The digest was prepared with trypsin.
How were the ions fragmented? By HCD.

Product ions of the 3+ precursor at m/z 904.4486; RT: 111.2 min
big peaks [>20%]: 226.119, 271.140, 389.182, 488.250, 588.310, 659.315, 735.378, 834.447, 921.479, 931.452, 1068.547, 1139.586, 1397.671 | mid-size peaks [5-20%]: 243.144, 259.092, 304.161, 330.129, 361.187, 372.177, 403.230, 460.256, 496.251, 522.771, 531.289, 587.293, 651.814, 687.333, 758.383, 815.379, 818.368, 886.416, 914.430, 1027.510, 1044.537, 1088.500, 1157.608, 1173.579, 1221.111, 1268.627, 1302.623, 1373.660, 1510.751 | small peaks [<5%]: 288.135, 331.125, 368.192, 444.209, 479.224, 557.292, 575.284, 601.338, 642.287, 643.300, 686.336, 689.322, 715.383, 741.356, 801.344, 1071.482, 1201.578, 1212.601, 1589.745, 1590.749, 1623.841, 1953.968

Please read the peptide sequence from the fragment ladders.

With m/z 904.4486 and charge 3+, the precursor has a neutral mass of 2710.324 Da.

Stepping through the y ions from the C-terminus, beginning from water plus a proton (19.018):
y2 304.161: +285.143 = a gap that may be E + R, or V + W (this step gives no order)
y3 403.230: +99.069 = V
y4 531.289: +128.059 = Q
y5 588.310: +57.021 = G
y6 735.378: +147.068 = F
y7 834.447: +99.069 = V
y8 921.479: +87.032 = S
y9 1068.547: +147.068 = F
y10 1139.586: +71.039 = A
y11 1268.627: +129.041 = E
y12 1397.671: +129.044 = E
y13 1510.751: +113.080 = L/I
y14 1623.841: +113.090 = L/I
y 1953.968: +330.127 = a gap that this step does not resolve
Going from the last y ion to the whole peptide (MH+): 757.36 = a gap that this step does not resolve

The b-ion series, read from the N-terminus, with a start of 1.007 (one proton):
b2 271.140: +270.133 = a gap that may be N + R (this step gives no order)
b3 368.192: +97.052 = P
b4 496.251: +128.059 = Q
b5 659.315: +163.064 = Y
b6 758.383: +99.068 = V
b 1088.500: +330.117 = a gap that this step does not resolve
b 1201.578: +113.078 = L/I

That gives [270.133 Da]PQYV[330.117 Da]LLEEAFSVFGQV[285.143 Da]; these steps do not settle the rest. L stands for leucine or isoleucine, which have the same mass.

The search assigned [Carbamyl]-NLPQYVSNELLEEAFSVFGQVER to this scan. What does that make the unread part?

[Carbamyl]-NL weighs 270.133, for the gap of 270.133.
SNE weighs 330.118, for the gap of 330.117.
ER weighs 285.144, for the gap of 285.143.
Calculated mass 2710.324 Da; observed 2710.324 Da.

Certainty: 0.99
Peak annotations: 735.378 y6, 921.479 y8, 588.310 y5, 1068.547 y9, 834.447 y7, 271.140 b2, 226.119 int PQ, 1139.586 y10, 488.250 int PQYV, 389.182 int PQY, 1397.671 y12, 659.315 b5, 1268.627 y11, 1221.111 y21 2+, 304.161 y2, 259.092 int EE, 403.230 y3, 531.289 y4, 758.383 b6, 1510.751 y13, 243.144 a2, 496.251 b4, 1088.500 b9, 372.177 int LEE, 330.129 int EEA, 1953.968 y17, 1201.578 b10, 479.224 b4-NH3, 368.192 b3, 575.284 int PQYVS, 1623.841 y14, 331.125 int SNE, 642.287 b5-NH3, 444.209 int SNEL, 741.356 b6-NH3, 689.322 int PQYVSN, 1071.482 b9-NH3